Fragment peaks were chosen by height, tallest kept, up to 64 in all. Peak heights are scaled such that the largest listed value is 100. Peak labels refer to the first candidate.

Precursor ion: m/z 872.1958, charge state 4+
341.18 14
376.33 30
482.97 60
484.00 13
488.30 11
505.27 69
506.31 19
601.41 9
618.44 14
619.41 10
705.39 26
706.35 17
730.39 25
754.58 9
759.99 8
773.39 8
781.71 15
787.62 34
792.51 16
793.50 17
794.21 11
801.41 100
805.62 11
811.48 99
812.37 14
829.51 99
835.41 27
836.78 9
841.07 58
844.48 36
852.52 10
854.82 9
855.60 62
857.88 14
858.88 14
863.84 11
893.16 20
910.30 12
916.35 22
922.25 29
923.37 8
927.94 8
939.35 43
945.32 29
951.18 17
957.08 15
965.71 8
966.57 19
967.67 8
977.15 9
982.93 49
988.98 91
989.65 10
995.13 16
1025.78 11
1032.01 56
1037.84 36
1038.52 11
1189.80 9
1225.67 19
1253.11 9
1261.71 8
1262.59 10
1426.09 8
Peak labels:
* 376.33 = y1
* 505.27 = y2
* 618.44 = y3
* 705.39 = y4
* 792.51 = y5
* 966.57 = y7
* 835.41 = y14++
* 829.51 = b3
* 1038.52 = b13++
* 1189.80 = b16++
* 488.30 = y2-NH3
* 601.41 = y3-NH3
* 811.48 = b3-H2O
* 801.41 = a3
* 506.31 = y2 M+1
* 812.37 = b3-H2O M+1
* 967.67 = y7 M+1
Best candidate: [+229.1629]-EK[+229.1629]LC[+47.9847]YVALDFEQEMATAASSSSLEK[+229.1629] 65% or something else 35%

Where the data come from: organism=Homo sapiens. Sample details: fraction: 5. The protein sample was treated with trypsin for digestion. The instrument was Orbitrap Fusion Lumos, and the fragmentation method was CID. Fragment tolerance: 0.5 m/z.